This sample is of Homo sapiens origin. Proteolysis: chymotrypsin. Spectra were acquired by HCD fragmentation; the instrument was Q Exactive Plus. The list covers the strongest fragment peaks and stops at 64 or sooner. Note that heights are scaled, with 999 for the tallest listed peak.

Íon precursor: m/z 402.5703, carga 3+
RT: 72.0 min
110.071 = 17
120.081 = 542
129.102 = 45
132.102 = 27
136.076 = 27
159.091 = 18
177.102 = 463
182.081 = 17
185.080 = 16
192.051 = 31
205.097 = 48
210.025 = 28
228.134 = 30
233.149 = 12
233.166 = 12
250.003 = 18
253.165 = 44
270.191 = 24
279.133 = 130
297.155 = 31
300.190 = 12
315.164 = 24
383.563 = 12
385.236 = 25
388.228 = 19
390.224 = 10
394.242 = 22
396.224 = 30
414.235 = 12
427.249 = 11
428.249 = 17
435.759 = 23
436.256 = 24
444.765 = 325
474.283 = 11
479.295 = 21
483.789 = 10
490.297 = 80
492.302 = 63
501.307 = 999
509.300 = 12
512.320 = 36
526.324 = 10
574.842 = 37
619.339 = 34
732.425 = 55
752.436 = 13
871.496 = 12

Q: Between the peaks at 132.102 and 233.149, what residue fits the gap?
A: Taking the difference yields 101.047, in agreement with threonine (T), residue mass 101.048.

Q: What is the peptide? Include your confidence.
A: GFIRLETRTL
Est. probability: 0.99

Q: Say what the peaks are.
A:
* 120.08 = Imm-F
* 132.10 = y1
* 177.10 = a2
* 205.10 = b2
* 233.15 = y2
* 270.19 = IR internal
* 383.56 = y9³⁺
* 435.76 = y7-H2O²⁺
* 436.26 = y7-NH3²⁺
* 444.77 = y7²⁺
* 474.28 = b4
* 490.30 = y4
* 492.30 = y8-H2O²⁺
* 501.31 = y8²⁺
* 512.32 = IRLE internal
* 574.84 = y9²⁺
* 619.34 = y5
* 732.43 = y6
* 871.50 = y7-NH3